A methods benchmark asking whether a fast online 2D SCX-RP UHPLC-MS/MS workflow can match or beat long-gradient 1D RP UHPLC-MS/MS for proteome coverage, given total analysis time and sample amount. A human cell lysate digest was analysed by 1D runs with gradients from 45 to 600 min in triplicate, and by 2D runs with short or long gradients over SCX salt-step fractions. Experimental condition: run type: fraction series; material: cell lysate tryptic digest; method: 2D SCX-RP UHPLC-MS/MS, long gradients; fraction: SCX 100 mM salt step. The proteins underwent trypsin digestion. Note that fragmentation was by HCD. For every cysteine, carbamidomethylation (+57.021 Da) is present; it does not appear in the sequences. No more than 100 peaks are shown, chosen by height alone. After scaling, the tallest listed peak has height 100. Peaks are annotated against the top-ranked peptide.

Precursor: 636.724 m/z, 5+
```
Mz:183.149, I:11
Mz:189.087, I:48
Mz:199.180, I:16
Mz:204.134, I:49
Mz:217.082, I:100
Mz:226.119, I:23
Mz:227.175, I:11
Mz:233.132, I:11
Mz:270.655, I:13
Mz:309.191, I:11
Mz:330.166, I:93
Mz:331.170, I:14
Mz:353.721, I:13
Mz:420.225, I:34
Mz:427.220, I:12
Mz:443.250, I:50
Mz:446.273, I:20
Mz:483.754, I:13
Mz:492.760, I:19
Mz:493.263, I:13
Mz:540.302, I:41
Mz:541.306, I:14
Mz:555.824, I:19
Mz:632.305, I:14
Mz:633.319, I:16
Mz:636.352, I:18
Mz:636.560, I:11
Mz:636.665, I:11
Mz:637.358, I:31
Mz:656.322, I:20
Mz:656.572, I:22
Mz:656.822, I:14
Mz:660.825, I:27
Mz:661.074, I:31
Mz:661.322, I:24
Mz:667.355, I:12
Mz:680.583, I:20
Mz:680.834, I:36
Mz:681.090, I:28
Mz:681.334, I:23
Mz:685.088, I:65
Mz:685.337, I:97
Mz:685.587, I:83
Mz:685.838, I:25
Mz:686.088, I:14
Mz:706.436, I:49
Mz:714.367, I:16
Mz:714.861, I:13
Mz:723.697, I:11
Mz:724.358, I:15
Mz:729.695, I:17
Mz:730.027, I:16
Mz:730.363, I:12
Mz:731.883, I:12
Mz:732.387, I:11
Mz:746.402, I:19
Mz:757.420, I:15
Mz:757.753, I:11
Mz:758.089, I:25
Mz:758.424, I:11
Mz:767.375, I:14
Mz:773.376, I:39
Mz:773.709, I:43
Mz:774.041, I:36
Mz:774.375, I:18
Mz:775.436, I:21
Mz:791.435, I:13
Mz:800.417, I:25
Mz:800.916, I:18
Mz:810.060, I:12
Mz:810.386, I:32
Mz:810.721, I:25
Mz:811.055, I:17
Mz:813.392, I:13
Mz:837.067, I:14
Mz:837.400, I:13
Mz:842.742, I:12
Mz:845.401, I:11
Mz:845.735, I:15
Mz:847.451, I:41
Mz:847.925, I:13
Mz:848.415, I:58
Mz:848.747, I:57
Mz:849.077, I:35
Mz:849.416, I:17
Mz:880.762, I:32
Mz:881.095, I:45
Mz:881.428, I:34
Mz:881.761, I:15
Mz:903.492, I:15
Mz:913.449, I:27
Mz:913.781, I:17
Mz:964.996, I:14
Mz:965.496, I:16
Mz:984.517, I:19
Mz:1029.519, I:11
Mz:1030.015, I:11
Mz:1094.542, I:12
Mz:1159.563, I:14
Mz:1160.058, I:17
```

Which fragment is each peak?
a2 189.087, y2 204.134, b2 217.082, b3 330.166, b3 13C 331.170, int PPPQ 420.225, b4 443.250, y9-H2O²⁺ 483.754, y9²⁺ 492.760, y9²⁺ 13C 493.263, b5 540.302, b5 13C 541.306, y6 633.319, y12²⁺ 667.355, y19³⁺ 729.695, y19³⁺ 13C 730.027, y19³⁺ 13C2 730.363, y13²⁺ 731.883, y13²⁺ 13C 732.387, y7 746.402, y20³⁺ 773.376, y20³⁺ 13C 773.709, y20³⁺ 13C2 774.041, y20³⁺ 13C3 774.375, y14²⁺ 800.417, y14²⁺ 13C 800.916, y8 847.451, y22³⁺ 848.415, y22³⁺ 13C 848.747, y22³⁺ 13C2 849.077, y22³⁺ 13C3 849.416, y23³⁺ 880.762, y23³⁺ 13C 881.095, y23³⁺ 13C2 881.428, y23³⁺ 13C3 881.761, y17²⁺ 964.996, y17²⁺ 13C 965.496, y9 984.517, y18²⁺ 1029.519, y18²⁺ 13C 1030.015, y20²⁺ 1159.563, y20²⁺ 13C 1160.058

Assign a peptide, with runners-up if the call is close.
SELLPPPQMEESELHEVLHHTLTNVDGK
Est. probability: 99%

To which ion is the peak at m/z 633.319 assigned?
m/z 633.319 corresponds to y6, i.e. the last 6 residues (TNVDGK), charge 1+.

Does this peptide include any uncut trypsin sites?
There are none.

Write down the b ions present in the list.
b2, b3, b4 and b5.

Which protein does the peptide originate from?
eIF-2-alpha kinase GCN2 (EIF2AK4, Q9P2K8), residues 998 to 1025.